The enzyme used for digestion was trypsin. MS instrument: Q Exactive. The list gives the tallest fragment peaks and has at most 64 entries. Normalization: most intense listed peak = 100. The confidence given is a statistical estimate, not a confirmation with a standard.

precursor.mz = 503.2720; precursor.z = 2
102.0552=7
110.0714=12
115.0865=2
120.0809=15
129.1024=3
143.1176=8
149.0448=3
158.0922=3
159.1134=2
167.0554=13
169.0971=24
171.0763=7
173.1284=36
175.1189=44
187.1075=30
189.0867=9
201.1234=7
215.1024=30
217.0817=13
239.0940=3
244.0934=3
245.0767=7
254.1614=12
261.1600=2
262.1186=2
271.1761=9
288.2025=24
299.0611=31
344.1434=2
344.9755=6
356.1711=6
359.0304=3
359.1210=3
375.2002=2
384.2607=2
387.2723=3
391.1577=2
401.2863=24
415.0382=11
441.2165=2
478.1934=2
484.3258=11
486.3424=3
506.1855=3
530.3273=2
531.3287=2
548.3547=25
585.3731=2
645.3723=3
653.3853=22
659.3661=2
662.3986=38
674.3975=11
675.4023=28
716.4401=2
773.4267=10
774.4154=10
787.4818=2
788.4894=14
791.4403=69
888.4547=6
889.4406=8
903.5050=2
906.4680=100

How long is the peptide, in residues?
8 residues in total.

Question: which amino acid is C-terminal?
Arginine, symbol R.

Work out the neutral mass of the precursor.
1004.529 Da; that is (m/z − 1.00728) times 2.

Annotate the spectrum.
y1+ +R 175.1189, y2+ +L 288.2025, y3+ +L 401.2863, y4+ +F 548.3547, y5+ +N 662.3986, y6+ +E 791.4403, y7+ +D 906.4680, b2+ +VD 215.1024, b3+ +E 344.1434, y1-NH3+ 158.0922, y2-NH3+ 271.1761, y3-NH3+ 384.2607, y4-NH3+ 531.3287, y5-NH3+ 645.3723, y6-H2O+ 773.4267, y6-NH3+ 774.4154, y7-H2O+ 888.4547, y7-NH3+ 889.4406, a2+ 187.1075, int EN 244.0934, int DE 245.0767, int FL 261.1600, int NF 262.1186, int DEN 359.1210, int NFL 375.2002, int ENF 391.1577, int DENF 506.1855, imm E 102.0552, imm F 120.0809

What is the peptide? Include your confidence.
1) VDENFLLR (confidence 99%)
Likely also present: TDIGMVVIR [z=2] - b2+ 217.0817, y3+ 387.2723, y4+ 486.3424, y6+ 674.3975, y7+ 787.4818